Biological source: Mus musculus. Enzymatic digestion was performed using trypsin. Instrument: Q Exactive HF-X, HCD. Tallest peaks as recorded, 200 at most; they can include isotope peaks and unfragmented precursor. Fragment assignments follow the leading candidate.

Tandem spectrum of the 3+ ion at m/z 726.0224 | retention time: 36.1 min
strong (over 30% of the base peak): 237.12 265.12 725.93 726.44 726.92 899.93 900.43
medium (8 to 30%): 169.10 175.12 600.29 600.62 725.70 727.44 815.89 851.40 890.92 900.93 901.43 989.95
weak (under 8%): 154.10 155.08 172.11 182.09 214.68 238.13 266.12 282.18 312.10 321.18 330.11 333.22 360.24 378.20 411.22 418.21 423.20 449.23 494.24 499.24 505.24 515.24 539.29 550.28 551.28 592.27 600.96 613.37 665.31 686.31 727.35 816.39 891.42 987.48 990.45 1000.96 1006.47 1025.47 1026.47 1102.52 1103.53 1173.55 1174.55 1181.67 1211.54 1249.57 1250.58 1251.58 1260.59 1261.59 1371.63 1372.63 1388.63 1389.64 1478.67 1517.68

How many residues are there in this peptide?
It has 21 residues.

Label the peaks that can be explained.
321.18	y3 +SSK
449.23	y5 +GA
550.28	y6 +T
665.31	y7 +D
987.48	y10 +GHK
494.24	y10++
1102.52	y11 +D
1173.55	y12 +A
1260.59	y13 +S
1388.63	y14 +Q
1517.68	y15 +E
815.89	y16++ +L
851.40	y17++ +A
899.93	y18++ +P
600.29	y18+++
265.12	b2 +TY
378.20	b3 +I
686.31	y14-NH3++
890.92	y18-H2O++
1006.47	b20-H2O++
237.12	a2
169.10	int. PA
282.18	int. IPA
411.22	int. PALE
238.13	a2 isotope
266.12	b2 isotope
551.28	y6 isotope
600.62	y18+++ isotope
600.96	y18+++ 2nd isotope
816.39	y16++ isotope
891.42	y18-H2O++ isotope
900.43	y18++ isotope
900.93	y18++ 2nd isotope
901.43	y18++ 3rd isotope
1103.53	y11 isotope
1174.55	y12 isotope
1261.59	y13 isotope
1389.64	y14 isotope

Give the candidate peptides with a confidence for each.
TYIPALEQSADGHKDTGASSK [99%]